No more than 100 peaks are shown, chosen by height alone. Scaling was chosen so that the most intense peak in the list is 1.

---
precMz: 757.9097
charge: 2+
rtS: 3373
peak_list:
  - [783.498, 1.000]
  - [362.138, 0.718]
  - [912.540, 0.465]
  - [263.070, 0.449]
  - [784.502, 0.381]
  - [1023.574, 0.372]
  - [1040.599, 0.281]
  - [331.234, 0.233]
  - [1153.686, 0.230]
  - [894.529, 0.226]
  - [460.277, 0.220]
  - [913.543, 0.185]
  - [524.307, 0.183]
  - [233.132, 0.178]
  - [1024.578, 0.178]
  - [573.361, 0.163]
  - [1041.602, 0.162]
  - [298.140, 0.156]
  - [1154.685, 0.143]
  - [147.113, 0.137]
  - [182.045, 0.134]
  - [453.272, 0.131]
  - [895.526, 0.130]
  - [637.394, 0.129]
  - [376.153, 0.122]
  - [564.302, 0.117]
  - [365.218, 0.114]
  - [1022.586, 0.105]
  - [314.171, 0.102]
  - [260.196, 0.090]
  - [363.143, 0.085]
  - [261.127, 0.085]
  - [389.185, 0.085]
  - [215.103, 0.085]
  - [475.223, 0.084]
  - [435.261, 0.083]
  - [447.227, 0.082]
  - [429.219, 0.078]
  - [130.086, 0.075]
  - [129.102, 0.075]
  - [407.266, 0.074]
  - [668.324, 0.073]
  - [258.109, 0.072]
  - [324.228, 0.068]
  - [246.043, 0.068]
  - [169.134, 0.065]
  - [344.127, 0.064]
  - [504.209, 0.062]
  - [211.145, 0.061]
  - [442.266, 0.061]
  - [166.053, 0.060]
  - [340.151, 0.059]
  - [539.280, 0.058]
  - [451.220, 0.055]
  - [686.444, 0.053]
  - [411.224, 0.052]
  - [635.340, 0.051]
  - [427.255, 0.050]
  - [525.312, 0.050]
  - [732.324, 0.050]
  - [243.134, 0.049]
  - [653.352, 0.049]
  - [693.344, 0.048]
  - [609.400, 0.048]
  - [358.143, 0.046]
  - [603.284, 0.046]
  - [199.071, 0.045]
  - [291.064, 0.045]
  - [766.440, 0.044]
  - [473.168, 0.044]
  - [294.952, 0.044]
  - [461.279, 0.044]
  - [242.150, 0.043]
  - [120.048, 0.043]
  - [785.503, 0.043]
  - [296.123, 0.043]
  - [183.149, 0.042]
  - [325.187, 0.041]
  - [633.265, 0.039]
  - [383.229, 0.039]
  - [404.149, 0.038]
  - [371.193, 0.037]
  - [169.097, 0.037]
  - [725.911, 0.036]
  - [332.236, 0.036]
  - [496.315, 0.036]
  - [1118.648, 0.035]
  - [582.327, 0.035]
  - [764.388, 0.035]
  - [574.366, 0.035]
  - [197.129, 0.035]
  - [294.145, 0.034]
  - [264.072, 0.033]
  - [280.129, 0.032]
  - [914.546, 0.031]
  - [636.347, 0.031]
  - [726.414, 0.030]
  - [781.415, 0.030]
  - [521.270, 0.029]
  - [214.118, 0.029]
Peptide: VDM[+15.9949]LQEPLLEALK
Match confidence: 99%
Chemical formula: C67H115N15O22S
Precursor error: -0.9 ppm
Matched intensity: 81%
Bond coverage: 11 of 12
Protein match: Retinoic acid receptor alpha (RARA, P10276)
Protein positions: 348-360
Observed mass: 1513.805 Da
Peak labels: y1-H2O at 129.102; y1-NH3 at 130.086; y1 at 147.113; int. PL-CO at 183.149; int. PL at 211.145; b2 at 215.103; int. M[+15.9949]L-CO at 233.132; int. LQ at 242.150; int. LE at 243.134; int. QE at 258.109; y2 at 260.196; int. M[+15.9949]L at 261.127; int. DM[+15.9949] at 263.070; int. DM[+15.9949] M+1 at 264.072; b3-CH4SO at 298.140; int. LEA at 314.171; int. PLL at 324.228; y3 at 331.234; y3 M+1 at 332.236; b3-H2O at 344.127; b3 at 362.138; b3 M+1 at 363.143; int. LQE at 371.193; int. DM[+15.9949]L at 376.153; int. M[+15.9949]LQ at 389.185; b4-CH4SO at 411.224; int. LLEA at 427.255; y4-H2O at 442.266; a4 at 447.227; int. EPLL at 453.272; y4 at 460.277; y4 M+1 at 461.279; b4 at 475.223; int. DM[+15.9949]LQ at 504.209; int. PLLEA at 524.307; int. PLLEA M+1 at 525.312; b5-CH4SO at 539.280; y5 at 573.361; y5 M+1 at 574.366; b5 at 603.284; int. PLLEAL at 637.394; b6-CH4SO at 668.324; y6 at 686.444; p-CH4SO++ at 725.911; p-CH4SO++ M+1 at 726.414; b6 at 732.324; y7 at 783.498; y7 M+1 at 784.502; y7 M+2 at 785.503; y8-H2O at 894.529; y8-H2O M+1 at 895.526; y8 at 912.540; y8 M+1 at 913.543; y8 M+2 at 914.546; y9-H2O at 1022.586; y9-NH3 at 1023.574; y9-NH3 M+1 at 1024.578; y9 at 1040.599; y9 M+1 at 1041.602; y10 at 1153.686; y10 M+1 at 1154.685

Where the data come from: The biological material was derived from Homo sapiens. Protease used: trypsin. Fragmentation: HCD.